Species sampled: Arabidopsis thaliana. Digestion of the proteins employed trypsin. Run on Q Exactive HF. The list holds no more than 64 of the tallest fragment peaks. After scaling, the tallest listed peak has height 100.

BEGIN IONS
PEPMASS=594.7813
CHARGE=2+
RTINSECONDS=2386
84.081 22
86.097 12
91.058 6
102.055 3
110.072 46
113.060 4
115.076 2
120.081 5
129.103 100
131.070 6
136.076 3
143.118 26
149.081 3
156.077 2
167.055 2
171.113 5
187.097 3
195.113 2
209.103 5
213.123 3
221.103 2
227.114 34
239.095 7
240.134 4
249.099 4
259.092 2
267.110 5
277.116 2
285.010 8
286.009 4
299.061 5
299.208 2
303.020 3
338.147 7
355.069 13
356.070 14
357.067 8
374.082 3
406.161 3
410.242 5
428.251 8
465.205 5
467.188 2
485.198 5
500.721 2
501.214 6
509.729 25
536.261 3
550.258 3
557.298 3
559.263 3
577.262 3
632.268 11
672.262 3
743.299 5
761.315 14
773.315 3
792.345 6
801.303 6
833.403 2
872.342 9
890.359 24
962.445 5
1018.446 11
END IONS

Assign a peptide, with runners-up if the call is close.
GLKEEFEEHA
Posterior probability: 0.99

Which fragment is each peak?
m/z 227.114: y2
m/z 485.198: y4
m/z 632.268: y5
m/z 761.315: y6
m/z 890.359: y7
m/z 1018.446: y8
m/z 509.729: y8++
m/z 171.113: b2
m/z 299.208: b3
m/z 428.251: b4
m/z 557.298: b5
m/z 833.403: b7
m/z 962.445: b8
m/z 550.258: b9++
m/z 209.103: y2-H2O
m/z 338.147: y3-H2O
m/z 467.188: y4-H2O
m/z 743.299: y6-H2O
m/z 872.342: y7-H2O
m/z 500.721: y8-H2O++
m/z 501.214: y8-NH3++
m/z 410.242: b4-H2O
m/z 143.118: a2
m/z 249.099: int(EH-H2O)
m/z 259.092: int(EE)
m/z 267.110: int(EH)
m/z 277.116: int(EF)
m/z 406.161: int(EEF)
m/z 84.081: imm. K-NH3
m/z 86.097: imm. L/I
m/z 102.055: imm. E
m/z 110.072: imm. H
m/z 120.081: imm. F

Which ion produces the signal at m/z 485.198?
What appears at m/z 485.198 is y4, namely the last 4 residues (EEHA), charge 1+.

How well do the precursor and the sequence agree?
The theoretical value, m/z 594.7802, yields a relative error of +1.8 ppm.

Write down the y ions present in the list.
y2, y4, y5, y6, y7 and y8.